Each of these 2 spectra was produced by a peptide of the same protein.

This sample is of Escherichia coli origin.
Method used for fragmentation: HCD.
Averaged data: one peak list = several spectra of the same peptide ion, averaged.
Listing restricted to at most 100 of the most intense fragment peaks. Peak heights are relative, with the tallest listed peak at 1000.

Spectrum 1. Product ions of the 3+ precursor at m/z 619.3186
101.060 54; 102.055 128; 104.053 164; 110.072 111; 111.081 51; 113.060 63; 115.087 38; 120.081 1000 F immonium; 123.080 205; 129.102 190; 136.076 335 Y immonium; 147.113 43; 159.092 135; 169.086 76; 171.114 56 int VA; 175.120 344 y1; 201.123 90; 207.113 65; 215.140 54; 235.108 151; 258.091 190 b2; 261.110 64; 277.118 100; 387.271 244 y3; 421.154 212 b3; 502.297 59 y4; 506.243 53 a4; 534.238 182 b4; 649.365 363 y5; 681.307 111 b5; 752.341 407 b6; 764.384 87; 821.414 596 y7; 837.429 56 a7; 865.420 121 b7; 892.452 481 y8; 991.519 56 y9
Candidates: {"PC(+57.02)YLFALVAGDFDVLR": "almost certain"}

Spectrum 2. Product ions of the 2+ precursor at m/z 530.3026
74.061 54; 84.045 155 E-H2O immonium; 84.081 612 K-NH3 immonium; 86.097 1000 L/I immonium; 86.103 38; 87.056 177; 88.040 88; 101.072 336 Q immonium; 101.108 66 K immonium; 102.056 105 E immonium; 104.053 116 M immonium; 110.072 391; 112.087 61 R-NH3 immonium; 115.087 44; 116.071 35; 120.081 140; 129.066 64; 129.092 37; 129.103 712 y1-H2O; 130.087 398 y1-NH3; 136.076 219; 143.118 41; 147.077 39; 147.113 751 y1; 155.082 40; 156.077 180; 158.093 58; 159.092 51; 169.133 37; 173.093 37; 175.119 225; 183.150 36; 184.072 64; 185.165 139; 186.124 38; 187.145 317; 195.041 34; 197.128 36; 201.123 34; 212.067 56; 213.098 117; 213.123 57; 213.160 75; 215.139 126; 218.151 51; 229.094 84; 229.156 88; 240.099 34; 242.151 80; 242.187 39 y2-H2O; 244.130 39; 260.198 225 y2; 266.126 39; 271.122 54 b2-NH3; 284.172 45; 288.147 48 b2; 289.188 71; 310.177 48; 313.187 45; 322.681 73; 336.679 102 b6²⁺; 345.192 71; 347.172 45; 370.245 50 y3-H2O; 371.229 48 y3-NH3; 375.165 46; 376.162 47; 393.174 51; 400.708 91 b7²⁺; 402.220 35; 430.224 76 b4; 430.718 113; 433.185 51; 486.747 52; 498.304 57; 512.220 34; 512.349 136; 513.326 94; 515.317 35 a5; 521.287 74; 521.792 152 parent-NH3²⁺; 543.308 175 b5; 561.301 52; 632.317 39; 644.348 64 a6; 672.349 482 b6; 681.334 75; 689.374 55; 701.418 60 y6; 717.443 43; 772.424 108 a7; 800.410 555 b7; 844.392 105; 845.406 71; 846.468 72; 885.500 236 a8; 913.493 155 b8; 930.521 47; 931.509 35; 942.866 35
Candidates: {"MRAALEQLK": "almost certain"}

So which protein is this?
Aminopeptidase N (pepN, P04825).

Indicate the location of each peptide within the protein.
PCYLFALVAGDFDVLR (183-198), MRAALEQLK (844-852).

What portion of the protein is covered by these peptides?
Sequence coverage is 3% (25 of 870 residues).